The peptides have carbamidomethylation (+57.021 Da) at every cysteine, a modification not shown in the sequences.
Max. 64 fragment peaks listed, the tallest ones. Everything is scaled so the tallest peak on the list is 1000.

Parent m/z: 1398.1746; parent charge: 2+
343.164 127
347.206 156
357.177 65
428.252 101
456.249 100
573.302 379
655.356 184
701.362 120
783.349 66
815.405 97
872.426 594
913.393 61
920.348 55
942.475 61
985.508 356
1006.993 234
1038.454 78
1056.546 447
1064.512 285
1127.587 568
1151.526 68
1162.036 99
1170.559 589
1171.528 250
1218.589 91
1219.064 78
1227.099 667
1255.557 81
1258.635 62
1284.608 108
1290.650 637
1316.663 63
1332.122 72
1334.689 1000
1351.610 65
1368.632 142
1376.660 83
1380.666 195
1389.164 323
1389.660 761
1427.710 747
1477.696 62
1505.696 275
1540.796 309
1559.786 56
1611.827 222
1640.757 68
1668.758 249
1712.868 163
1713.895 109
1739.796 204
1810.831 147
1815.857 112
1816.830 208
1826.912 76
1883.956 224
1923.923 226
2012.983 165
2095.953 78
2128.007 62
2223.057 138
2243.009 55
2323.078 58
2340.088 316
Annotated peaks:
y3 +ATR 347.206
y5 +PE 573.302
y6 +Q 701.362
y7 +N 815.405
y8 +G 872.426
y9 +L 985.508
y10 +A 1056.546
y11 +A 1127.587
y12 +Y 1290.650
y13 +H 1427.710
y14 +L 1540.796
y15 +A 1611.827
y16 +T 1712.868
y17 +N 1826.912
y18 +G 1883.956
y18 2+ 942.475
y19 +E 2012.983
y19 2+ 1006.993
y20 +D 2128.007
y20 2+ 1064.512
y21 +D 2243.009
y22 +P 2340.088
y22 2+ 1170.559
y23 2+ +L 1227.099
y24 2+ +D 1284.608
b4 343.164
b5 +L 456.249
b8 +PDD 783.349
b13 1255.557
b14 +L 1368.632
b15 +H 1505.696
b16 +Y 1668.758
b17 +A 1739.796
b18 +A 1810.831
b19 +L 1923.923
b22 +GNQ 2223.057
y22-NH3 2323.078
y22-NH3 2+ 1162.036
y23-NH3 2+ 1218.589
b14-NH3 1351.610
b23-H2O 2+ 1151.526
a5 428.252
a15 1477.696
a16 1640.757
precursor-H2O 2+ 1389.164
precursor-NH3 2+ 1389.660
Suggested sequence: AGVDLPDDEGNTALHYAALGNQPEATR
Estimated confidence: almost certain
Close rivals: nothing close
Mods: none
Chemical formula: C118H183N35O44
Protein's organism: Homo sapiens
Order taken from the database: A1-V3, P23-E24, A25-R27

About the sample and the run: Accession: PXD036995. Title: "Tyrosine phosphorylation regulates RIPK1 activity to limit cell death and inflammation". The biological material was derived from Homo sapiens. Protease for the digest: trypsin. The mass spectrometer used was Orbitrap Fusion, with HCD as the fragmentation method.